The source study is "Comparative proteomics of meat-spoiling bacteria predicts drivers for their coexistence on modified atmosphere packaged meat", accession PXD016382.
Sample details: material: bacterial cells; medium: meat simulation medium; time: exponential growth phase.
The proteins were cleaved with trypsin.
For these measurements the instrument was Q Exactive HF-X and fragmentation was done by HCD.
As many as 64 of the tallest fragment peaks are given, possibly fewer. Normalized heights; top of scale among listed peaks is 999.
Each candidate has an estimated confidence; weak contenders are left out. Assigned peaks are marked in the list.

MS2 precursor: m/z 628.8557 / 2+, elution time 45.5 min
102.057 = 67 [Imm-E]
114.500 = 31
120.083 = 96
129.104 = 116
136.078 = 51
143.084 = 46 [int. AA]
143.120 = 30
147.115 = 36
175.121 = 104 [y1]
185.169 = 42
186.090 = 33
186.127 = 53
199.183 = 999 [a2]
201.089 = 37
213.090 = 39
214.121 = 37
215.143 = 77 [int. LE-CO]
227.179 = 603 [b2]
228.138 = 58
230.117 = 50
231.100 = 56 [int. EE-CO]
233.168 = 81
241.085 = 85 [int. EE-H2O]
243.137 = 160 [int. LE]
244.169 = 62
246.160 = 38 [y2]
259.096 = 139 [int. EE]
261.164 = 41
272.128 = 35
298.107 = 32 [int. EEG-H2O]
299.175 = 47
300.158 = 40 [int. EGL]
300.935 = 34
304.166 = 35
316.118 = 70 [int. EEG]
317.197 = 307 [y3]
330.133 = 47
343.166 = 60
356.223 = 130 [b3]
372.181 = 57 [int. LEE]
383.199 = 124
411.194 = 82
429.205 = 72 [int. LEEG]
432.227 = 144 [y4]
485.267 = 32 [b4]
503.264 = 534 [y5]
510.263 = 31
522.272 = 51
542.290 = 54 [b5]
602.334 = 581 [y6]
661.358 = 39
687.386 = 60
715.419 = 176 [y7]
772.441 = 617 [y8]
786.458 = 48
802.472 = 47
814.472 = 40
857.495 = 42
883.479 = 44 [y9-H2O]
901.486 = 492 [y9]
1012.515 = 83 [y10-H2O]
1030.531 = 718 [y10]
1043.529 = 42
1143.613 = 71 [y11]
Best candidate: LLEEGLVADAAR
Posterior probability: 99%
Other candidates: none
Calculated monoisotopic mass: 1255.6772 Da; Mass error: +15.6 ppm; Matched intensity: 79%; Bonds covered: 11 of 11; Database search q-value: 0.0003; Residues the ladder does not order: none